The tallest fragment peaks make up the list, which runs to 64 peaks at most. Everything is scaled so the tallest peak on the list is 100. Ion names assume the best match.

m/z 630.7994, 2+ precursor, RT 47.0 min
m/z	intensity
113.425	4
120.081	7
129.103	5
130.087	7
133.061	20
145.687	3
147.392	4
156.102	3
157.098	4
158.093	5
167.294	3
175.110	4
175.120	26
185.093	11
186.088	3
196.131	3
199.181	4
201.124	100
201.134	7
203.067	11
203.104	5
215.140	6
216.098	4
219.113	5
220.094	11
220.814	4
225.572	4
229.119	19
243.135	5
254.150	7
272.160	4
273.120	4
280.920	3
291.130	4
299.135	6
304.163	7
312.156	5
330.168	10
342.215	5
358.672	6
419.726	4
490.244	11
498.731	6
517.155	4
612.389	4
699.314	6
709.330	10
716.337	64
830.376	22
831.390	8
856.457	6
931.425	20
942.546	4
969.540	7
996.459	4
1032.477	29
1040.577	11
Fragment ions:
- y1+ +R, 175.120
- y2+ +E, 304.163
- y3+ +W, 490.244
- y5+ +PE, 716.337
- y5++, 358.672
- y6+ +N, 830.376
- y7+ +T, 931.425
- y8+ +T, 1032.477
- b2+ +DI, 229.119
- b3+ +T, 330.168
- y1-NH3+, 158.093
- y5-NH3+, 699.314
- b3-H2O+, 312.156
- a2+, 201.124
- internal TT-H2O, 185.093
- internal TT, 203.104
- internal IT, 215.140
- internal TN, 216.098
Putative peptide: DITTNPEWER
Certainty: secure
Formula: C54H81N15O20 | Precursor error: +4.8 ppm | Intensity explained: 62% | Cleavages seen: 7 of 9 | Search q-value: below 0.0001 | Neutral mass: 1259.584 Da

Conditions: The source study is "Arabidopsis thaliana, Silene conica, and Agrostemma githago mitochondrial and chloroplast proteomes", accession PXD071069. Percoll-gradient chloroplasts from rosette leaves; lysis with PreOmics iST buffer, S-trap trypsin digestion; nanoLC (EASY-nLC 1200, Aurora 25 cm C18, 160 min gradient) on Q Exactive HF, positive ESI, data-dependent top-12 MS/MS; label-free quantification. Protein cleavage by trypsin. MS/MS on Q Exactive HF, fragmentation by HCD.